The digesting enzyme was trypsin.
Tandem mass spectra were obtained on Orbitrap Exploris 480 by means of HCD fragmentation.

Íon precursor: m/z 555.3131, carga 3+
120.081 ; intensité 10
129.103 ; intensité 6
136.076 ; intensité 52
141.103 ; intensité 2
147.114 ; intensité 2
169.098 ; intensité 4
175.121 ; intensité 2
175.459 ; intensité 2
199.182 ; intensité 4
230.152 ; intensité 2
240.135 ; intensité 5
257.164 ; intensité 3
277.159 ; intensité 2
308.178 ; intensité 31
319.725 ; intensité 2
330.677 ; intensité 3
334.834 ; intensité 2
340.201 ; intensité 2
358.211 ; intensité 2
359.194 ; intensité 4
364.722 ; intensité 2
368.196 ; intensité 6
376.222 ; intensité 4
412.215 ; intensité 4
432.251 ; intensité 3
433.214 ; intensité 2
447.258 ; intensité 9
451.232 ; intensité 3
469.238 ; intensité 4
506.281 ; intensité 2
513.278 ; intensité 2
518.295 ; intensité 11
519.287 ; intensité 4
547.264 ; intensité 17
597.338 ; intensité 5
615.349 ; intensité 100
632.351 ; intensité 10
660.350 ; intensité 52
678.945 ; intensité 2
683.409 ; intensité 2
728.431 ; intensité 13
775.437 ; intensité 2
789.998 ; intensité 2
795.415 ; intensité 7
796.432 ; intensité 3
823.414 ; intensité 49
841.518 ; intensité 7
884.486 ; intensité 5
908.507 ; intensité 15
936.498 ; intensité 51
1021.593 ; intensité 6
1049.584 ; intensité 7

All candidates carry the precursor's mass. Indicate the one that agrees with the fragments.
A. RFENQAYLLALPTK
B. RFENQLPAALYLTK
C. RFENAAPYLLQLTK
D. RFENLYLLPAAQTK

Option D. Ion types: b and y; matched: 4 for A, 3 for B, 3 for C and 16 for D.

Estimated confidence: very high
Fragment matches: y1+ (147.114), y3+ (376.222), y4+ (447.258), y5+ (518.295), y6+ (615.349), y6++ (308.178), y7+ (728.431), y7++ (364.722), y8+ (841.518), b4+ (547.264), b5+ (660.350), b5++ (330.677), b6+ (823.414), b6++ (412.215), b7+ (936.498), b8+ (1049.584), y1-H2O+ (129.103), y2-H2O+ (230.152), y3-H2O+ (358.211), y3-NH3+ (359.194), y6-H2O+ (597.338), a5+ (632.351), a6+ (795.415), a7+ (908.507), a8+ (1021.593), int PA-CO (141.103), int PA (169.098), int PAA (240.135), int PAAQ (368.196), Imm-F (120.081), Imm-Y (136.076)